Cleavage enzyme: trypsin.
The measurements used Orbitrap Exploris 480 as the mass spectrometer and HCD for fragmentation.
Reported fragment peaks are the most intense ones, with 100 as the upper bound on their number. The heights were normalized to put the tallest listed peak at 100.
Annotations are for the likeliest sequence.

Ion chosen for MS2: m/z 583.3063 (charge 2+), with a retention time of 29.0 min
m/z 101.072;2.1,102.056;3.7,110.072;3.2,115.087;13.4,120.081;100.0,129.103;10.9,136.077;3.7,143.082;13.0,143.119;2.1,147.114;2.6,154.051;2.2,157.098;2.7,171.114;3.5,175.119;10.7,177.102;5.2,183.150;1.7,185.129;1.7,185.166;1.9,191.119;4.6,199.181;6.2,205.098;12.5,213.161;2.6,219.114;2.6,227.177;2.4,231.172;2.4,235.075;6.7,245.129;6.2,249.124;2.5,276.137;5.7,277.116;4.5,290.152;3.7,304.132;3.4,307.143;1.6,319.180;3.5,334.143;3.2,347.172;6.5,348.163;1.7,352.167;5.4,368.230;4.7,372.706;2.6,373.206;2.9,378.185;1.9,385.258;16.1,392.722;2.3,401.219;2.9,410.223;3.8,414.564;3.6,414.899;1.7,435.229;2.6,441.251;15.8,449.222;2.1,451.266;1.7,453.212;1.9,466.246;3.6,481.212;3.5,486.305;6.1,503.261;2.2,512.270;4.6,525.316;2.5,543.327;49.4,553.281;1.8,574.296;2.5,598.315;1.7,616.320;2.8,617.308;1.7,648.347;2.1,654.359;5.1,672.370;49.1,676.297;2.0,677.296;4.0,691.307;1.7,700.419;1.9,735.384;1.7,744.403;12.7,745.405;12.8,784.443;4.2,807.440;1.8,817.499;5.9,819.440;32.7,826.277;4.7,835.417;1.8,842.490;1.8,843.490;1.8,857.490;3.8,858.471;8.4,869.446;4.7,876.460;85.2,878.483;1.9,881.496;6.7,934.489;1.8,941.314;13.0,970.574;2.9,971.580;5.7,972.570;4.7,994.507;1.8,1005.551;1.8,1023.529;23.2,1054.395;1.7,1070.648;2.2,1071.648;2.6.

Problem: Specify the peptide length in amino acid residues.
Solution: Number of residues: 11.

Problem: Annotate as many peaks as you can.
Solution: 175.119 y1 +R, 385.258 y3 +PI, 486.305 y4 +T, 543.327 y5 +G, 672.370 y6 +E, 819.440 y7 +F, 410.223 y7^2+, 876.460 y8 +G, 1023.529 y9 +F, 512.270 y9^2+, 143.082 b2 +AA, 290.152 b3 +F, 347.172 b4 +G, 368.230 y3-NH3, 525.316 y5-H2O, 654.359 y6-H2O, 401.219 y7-H2O^2+, 503.261 y9-H2O^2+, 115.087 a2, 319.180 a4, 574.296 p-H2O^2+, 177.102 int FG-CO, 191.119 int AF-CO, 205.098 int FG, 219.114 int AF, 276.137 int AFG, 334.143 int GFE, 352.167 int FGF, 481.212 int FGFE, 102.056 imm. E, 120.081 imm. F

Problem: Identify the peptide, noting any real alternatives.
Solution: AAFGFEGTPIR, probability 0.99
Looks chimeric with: VGGDEFAVILPQTDRK [z=3] - 147.114 y1, 157.098 b2, 676.297 b7, 744.403 y6, 857.490 y7, 970.574 y8